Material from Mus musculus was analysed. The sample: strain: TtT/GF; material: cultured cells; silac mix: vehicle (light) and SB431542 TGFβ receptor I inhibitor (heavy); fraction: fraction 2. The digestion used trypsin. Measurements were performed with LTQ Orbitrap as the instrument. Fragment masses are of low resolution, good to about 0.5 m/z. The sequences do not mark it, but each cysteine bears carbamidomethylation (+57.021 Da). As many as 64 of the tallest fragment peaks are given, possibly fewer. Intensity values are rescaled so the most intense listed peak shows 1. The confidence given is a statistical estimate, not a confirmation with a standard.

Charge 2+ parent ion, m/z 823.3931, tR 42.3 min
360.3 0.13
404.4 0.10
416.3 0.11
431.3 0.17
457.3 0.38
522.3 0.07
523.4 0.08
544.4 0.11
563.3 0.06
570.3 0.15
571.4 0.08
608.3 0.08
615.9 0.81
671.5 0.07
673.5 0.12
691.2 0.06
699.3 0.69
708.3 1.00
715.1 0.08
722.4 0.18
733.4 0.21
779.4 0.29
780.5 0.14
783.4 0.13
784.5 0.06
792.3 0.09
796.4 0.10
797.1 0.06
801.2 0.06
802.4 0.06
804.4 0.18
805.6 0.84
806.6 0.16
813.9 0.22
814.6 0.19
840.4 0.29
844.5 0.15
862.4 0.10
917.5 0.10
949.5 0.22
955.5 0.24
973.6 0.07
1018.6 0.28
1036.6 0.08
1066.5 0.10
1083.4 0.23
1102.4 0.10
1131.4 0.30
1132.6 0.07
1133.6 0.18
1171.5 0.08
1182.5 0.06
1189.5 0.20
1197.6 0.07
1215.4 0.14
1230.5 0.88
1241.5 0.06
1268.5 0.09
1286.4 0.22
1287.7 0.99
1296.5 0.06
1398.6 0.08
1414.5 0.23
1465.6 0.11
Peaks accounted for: 457.3 = y3+, 570.3 = y4+, 733.4 = y5+, 862.4 = y6+, 949.5 = y7+, 1036.6 = y8+, 1133.6 = y9+, 1230.5 = y10+, 615.9 = y10++, 1287.7 = y11+, 708.3 = y12++, 416.3 = b4+, 1189.5 = b11+, 1465.6 = b13+, 844.5 = y6-H2O+, 1018.6 = y8-H2O+, 699.3 = y12-H2O++, 1171.5 = b11-H2O+, 814.6 = precursor-H2O++
Assignment: TEQGPPSSEYIFER[Label:13C(6)], almost certain
Modified residues: a heavy SILAC label on R14; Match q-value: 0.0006; From protein: Ornithine aminotransferase, mitochondrial (Oat, P29758); Protein positions: 33-46; Stretches of unproven order: T1-E2, F12-E13